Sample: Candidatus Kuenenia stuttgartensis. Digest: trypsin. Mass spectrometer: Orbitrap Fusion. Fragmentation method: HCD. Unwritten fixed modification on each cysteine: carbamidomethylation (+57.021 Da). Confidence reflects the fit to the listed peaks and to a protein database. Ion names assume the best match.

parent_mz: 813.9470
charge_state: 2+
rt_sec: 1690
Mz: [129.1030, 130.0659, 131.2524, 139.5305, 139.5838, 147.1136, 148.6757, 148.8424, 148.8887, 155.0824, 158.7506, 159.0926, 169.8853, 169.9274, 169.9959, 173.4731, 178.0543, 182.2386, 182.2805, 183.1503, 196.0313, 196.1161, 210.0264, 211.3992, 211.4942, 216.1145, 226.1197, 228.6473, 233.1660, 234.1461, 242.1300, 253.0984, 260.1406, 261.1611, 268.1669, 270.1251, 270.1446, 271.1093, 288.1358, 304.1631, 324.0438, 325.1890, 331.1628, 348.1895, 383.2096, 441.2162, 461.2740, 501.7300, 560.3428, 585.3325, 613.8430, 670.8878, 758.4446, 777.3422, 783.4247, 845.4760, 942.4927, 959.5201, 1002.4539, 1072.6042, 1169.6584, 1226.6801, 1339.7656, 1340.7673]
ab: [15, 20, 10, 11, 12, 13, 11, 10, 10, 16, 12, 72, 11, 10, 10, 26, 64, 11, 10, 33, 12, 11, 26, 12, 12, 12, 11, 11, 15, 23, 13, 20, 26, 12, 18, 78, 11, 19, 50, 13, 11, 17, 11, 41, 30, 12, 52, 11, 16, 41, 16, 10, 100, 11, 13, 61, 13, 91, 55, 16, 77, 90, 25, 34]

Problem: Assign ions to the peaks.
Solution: y1 at 147.1136 | y2 at 234.1461 | y3 at 348.1895 | y4 at 461.2740 | y5 at 560.3428 | y7 at 758.4446 | y8 at 845.4760 | y9 at 959.5201 | y10 at 1072.6042 | y11 at 1169.6584 | y11 2+ at 585.3325 | y12 at 1226.6801 | y12 2+ at 613.8430 | y13 at 1339.7656 | b2 at 288.1358 | y1-H2O at 129.1030 | y3-NH3 at 331.1628 | y9-NH3 at 942.4927 | b2-H2O at 270.1251 | b3-H2O at 383.2096 | a2 at 260.1406 | internal GP at 155.0824 | internal LGP at 268.1669 | internal PIN at 325.1890 | immonium W at 159.0926 | y13 isotope at 1340.7673

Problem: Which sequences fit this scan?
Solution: WTLGPINSPTVLNSK
Confidence: almost certain

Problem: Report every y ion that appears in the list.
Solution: y1, y2, y3, y4, y5, y7, y8, y9, y10, y11, y12 and y13.

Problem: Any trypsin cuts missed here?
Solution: Zero.

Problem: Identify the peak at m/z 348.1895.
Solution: The identity of the m/z 348.1895 peak is y3: the last 3 residues (NSK), charge 1+.